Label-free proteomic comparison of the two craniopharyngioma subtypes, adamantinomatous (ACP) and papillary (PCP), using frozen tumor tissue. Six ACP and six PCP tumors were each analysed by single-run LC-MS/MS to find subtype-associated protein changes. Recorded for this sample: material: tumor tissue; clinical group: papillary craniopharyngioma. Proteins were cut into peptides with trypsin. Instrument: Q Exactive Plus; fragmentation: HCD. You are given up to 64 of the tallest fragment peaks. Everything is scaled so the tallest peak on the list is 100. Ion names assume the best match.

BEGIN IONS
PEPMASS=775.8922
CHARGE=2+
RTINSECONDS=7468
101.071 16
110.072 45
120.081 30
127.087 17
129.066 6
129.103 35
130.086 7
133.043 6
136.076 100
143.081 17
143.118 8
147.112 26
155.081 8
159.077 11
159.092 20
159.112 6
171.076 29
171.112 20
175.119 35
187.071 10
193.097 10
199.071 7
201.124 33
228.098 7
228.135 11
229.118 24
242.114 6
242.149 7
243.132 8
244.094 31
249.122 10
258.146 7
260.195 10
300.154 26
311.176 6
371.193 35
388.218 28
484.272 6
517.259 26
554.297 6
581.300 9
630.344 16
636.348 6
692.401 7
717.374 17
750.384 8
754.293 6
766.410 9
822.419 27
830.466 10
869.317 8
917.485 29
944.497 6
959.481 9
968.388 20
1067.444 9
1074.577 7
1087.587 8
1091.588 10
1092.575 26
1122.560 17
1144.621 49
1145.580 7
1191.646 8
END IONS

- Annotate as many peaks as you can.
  {"y1+ +K": 147.112, "y4+ +GPS": 388.218, "y5+ +E": 517.259, "y6+ +I": 630.344, "y7+ +S": 717.374, "y8+ +L": 830.466, "y9+ +S": 917.485, "y11+ +GL": 1087.587, "y12+ +G": 1144.621, "b2+ +DA": 187.071, "b3+ +G": 244.094, "y1-H2O+": 129.103, "y1-NH3+": 130.086, "y4-NH3+": 371.193, "a2+": 159.077, "internal-GGL": 228.135, "internal-GPS": 242.114, "internal-GLS": 258.146, "internal-IEG": 300.154, "imm Y": 136.076}

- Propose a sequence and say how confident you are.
  DAGYGGLSLSIEGPSK, probability 99%

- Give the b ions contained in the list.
  b2 and b3.